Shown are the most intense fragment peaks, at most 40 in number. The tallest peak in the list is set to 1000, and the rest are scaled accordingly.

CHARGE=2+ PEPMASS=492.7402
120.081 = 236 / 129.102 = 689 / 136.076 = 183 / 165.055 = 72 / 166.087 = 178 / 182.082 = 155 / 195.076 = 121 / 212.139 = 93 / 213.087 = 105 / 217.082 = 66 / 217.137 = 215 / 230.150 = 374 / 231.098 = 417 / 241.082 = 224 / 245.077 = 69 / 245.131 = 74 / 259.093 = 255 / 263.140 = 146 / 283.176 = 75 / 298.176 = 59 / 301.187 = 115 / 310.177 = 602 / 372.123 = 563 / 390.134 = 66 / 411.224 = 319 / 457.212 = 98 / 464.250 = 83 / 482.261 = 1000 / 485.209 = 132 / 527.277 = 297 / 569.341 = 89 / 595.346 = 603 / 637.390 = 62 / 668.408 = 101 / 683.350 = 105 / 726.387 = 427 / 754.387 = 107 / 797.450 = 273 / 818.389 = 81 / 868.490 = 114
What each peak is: 182.082 is y1; 310.177 is y2; 411.224 is y3; 482.261 is y4; 595.346 is y5; 298.176 is y5^2; 726.387 is y6; 259.093 is b2; 390.134 is b3; 464.250 is y4-H2O; 241.082 is b2-H2O; 372.123 is b3-H2O; 485.209 is b4-H2O; 231.098 is a2; 212.139 is internal-TK-H2O; 217.137 is internal-ML-CO; 230.150 is internal-TK; 245.131 is internal-ML; 283.176 is internal-ATK-H2O; 301.187 is internal-ATK; 136.076 is Imm-Y
Sequences that fit:
  EEMLATKY	99%
Mods: none | Theoretical neutral mass: 983.4634 Da | Error: +2.5 ppm | Matched intensity: 67% | Bond coverage: 6 of 7 | Order not shown by the fragments: none

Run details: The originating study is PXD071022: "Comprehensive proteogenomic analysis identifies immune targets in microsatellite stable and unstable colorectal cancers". The sample was sourced from Homo sapiens. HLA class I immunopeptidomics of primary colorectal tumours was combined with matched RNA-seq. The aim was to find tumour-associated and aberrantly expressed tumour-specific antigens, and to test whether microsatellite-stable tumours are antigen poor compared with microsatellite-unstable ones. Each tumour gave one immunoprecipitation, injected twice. Experimental condition: material: primary tumor tissue (large intestine); clinical group: colorectal adenocarcinoma; extract: HLA class I peptides (W6/32 immunoprecipitation). The peptides under study were measured in the absence of a protease digestion step. The experiment used Orbitrap Ascend as its mass spectrometer.